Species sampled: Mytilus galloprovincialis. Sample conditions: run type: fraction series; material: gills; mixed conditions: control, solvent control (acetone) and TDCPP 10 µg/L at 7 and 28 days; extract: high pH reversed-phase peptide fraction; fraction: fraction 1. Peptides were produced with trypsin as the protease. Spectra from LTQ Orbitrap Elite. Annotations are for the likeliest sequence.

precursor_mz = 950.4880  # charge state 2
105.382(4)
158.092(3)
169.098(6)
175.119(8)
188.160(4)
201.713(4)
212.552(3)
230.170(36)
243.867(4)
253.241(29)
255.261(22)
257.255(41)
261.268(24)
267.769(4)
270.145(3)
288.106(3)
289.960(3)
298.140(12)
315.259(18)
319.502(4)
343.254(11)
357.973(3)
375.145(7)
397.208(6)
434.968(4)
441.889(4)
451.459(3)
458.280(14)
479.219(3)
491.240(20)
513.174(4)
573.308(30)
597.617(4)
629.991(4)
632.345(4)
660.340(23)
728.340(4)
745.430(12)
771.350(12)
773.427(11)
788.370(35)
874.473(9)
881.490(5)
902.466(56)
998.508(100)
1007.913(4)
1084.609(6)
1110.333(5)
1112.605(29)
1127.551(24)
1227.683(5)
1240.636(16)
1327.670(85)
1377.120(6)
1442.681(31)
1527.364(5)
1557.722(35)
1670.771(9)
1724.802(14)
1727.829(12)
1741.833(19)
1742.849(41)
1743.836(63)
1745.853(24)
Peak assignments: 158.092 is y1-NH3 | 169.098 is int. PA | 175.119 is y1 | 230.170 is intact tag | 298.140 is int. PAE | 315.259 is a1 | 343.254 is b1 | 375.145 is y3-NH3 | 397.208 is int. PAEV | 458.280 is b2 | 491.240 is y4 | 573.308 is b3 | 632.345 is a4 | 660.340 is b4 | 745.430 is a5 | 771.350 is y7-NH3 | 773.427 is b5 | 788.370 is y7 | 874.473 is a6 | 902.466 is b6 | 998.508 is y9 | 1084.609 is a8 | 1112.605 is b8 | 1127.551 is y10 | 1240.636 is y11 | 1327.670 is y12 | 1442.681 is y13 | 1557.722 is y14
ID: (+229.16)-IDDSLEPLPAEVC(+57.02)GR, probability 99%
Modified residues: a TMT 6/10/11-plex tag on the N-terminus and carbamidomethylation on C13
Formula: C78[13C]4H135N20[15N]O28S
Monoisotopic mass: 1898.9611 Da
Mass error: +0.2 ppm
Matched intensity: 62%
Bonds covered: 9 of 14
Measured neutral mass: 1898.961 Da
Residues whose order the peaks leave open: P7-L8, P9-E11, V12-G14